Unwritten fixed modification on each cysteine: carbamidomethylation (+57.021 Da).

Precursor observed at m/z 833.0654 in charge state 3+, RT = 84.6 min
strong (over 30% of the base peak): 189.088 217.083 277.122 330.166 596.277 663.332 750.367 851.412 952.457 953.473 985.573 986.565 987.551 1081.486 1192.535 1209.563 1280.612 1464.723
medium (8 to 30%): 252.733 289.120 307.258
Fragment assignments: 663.332 y6 | 750.367 y7 | 851.412 y8 | 952.457 y9 | 1209.563 y11 | 1280.612 y12 | 1464.723 y14 | 217.083 b2 | 330.166 b3 | 1192.535 y11-17 | 596.277 y11-18^2+ | 189.088 a2
Sequence: SELESAETSVALAQETTSNSSIDK (probable)
Molecular formula: C101H169N27O46
Theoretical neutral mass: 2496.1715 Da
Bonds covered: 9 of 23
Protein match: Aldehyde dehydrogenase domain-containing protein (RvY_10468-1, A0A1D1VLV3)
Location: 484-507

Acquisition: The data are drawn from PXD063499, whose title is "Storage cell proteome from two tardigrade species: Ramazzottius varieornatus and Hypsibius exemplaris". The study's record names Ramazzottius varieornatus and Hypsibius exemplaris. Proteolysis was carried out with trypsin. MS2 spectra: HCD, acquired on Orbitrap Exploris 480.